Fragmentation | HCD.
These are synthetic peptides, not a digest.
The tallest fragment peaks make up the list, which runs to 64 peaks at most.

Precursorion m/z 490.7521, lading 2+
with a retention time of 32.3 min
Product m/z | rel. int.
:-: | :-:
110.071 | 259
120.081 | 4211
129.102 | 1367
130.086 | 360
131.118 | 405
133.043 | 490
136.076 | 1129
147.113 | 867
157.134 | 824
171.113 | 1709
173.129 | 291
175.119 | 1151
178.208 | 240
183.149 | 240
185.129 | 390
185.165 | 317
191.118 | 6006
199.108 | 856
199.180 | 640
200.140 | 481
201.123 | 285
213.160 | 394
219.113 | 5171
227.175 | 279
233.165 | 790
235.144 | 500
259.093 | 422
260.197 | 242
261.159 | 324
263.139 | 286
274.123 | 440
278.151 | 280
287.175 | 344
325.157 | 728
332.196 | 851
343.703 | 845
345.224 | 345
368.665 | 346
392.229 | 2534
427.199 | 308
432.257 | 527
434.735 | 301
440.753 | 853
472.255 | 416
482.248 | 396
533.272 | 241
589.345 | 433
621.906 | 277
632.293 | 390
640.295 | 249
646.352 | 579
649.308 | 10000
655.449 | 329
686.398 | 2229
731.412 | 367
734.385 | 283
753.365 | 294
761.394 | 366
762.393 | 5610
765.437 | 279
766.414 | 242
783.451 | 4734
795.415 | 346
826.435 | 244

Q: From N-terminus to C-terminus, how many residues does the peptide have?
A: Residues: 9.

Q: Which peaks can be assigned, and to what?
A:
y1 175.12
y3 345.22
y4 432.26
y6 649.31
y6 2+ 325.16
y7 762.39
b2 219.11
b3 332.20
y5-NH3 472.26
a2 191.12
internal-GL 171.11
internal-FL-CO 233.17
internal-FL 261.16
internal-LC[Carbamidomethyl] 274.12
imm F 120.08
imm C(cam) 133.04

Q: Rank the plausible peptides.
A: AFLC[Carbamidomethyl]GSGLR (confidence 95%)